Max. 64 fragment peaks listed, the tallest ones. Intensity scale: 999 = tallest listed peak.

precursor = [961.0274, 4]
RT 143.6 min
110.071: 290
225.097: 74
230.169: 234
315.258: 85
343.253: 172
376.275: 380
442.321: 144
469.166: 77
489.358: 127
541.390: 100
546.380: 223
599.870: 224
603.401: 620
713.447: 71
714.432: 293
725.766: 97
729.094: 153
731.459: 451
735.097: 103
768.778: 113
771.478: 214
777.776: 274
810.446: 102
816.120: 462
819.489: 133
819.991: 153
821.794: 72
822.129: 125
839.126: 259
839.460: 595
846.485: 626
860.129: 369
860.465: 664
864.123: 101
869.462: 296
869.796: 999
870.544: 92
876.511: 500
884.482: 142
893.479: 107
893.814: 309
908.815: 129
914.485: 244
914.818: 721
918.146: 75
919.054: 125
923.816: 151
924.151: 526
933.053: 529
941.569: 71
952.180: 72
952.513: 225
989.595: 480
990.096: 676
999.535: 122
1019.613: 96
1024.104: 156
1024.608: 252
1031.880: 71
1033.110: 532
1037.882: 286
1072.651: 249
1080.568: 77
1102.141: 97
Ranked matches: {"(+229.16)-LVVTEVATRPLTQNLLSHEDC(+57.02)YILDQGGLK(+229.16)": 0.99}
Monoisotopic mass: 3840.0861 Da
Mass error: -1.5 ppm
Bonds covered: 21 of 29
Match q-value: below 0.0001
Neutral mass: 3840.080 Da
Residues the ladder does not order: T4-E5, A7-R9, P10-Q13, H18-E19
Fragment ions:
376.275 y1
489.358 y2
546.380 y3
603.401 y4
731.459 y5
846.485 y6
1072.651 y8
343.253 b1
442.321 b2
541.390 b3
771.478 b5
870.544 b6
599.870 b9++
819.489 b13++
876.511 b14++
933.053 b15++
989.595 b16++
1033.110 b17++
777.776 b19+++
816.120 b20+++
869.462 b21+++
923.816 b22+++
714.432 y5-NH3
1024.104 b17-H2O++
315.258 a1
225.097 int(SH)
469.166 int(SHED)
110.071 immonium H
230.169 tag ion
819.991 b13++ iso1
990.096 b16++ iso1
1024.608 b17-H2O++ iso1

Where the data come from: The sample was obtained from Felis catus. Sample conditions: material: kidney cortex. The digesting enzyme was trypsin. Instrument for these spectra: Orbitrap Fusion Lumos.